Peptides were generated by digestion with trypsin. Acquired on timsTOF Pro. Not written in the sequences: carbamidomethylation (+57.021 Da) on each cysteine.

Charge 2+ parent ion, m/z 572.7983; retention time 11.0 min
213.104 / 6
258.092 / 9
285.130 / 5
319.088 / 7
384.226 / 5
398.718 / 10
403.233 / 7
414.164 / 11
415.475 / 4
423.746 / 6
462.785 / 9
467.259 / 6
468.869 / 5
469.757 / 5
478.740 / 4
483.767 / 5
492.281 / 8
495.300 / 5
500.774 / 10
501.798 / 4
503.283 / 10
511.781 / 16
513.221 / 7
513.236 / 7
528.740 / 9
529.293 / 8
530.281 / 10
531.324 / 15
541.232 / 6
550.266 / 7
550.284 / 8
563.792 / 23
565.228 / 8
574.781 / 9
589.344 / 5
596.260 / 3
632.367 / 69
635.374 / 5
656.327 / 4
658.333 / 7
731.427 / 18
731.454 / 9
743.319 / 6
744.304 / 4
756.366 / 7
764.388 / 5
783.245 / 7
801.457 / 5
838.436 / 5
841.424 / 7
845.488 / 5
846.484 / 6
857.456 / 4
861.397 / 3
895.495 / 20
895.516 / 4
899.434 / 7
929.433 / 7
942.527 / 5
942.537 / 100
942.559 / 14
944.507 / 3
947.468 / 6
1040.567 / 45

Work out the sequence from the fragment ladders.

The precursor, m/z 572.7983 with charge state 2+, has neutral mass 1143.582 Da.

The y-ion series, read from the C-terminus, with a start of 19.018 (water plus a proton):
y ion 531.324: +512.306 = residues left unassigned
y ion 632.367: +101.043 = T
y ion 731.454: +99.087 = V
y ion 845.488: +114.034 = N
y ion 942.537: +97.049 = P
Mass difference, last y ion to MH+: 202.05 = a mass that would fit D + S

From the N-terminus, the b series, with one proton (1.007) as its origin:
b ion 414.164: +413.157 = residues left unassigned
b ion 513.236: +99.072 = V
b ion 743.319: +230.083 = a mass that would fit E + T
b ion 899.434: +156.115 = R
Interval from the last b ion to the full peptide (MH+ less H2O): 227.14 = a mass that would fit A + R, or K + V, or L/I + N, or Q + V

b 743.319 plus y 531.324 differs from the neutral mass plus two protons by 129.05 = E

Combined: [202.05]PNVTER[227.14]. These steps give only the mass of each gap.

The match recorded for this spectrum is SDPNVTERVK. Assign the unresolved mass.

202.05: SD, 202.059 by calculation
227.14: VK, 227.163 by calculation
Calculated mass 1143.588 Da; observed 1143.582 Da.

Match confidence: very high
Peak labels: 414.164 b4, 513.236 b5, 529.293 y9++, 531.324 y4, 563.792 precursor-H2O++, 596.260 b6-H2O, 632.367 y5, 731.454 y6, 743.319 b7, 845.488 y7, 899.434 b8, 942.537 y8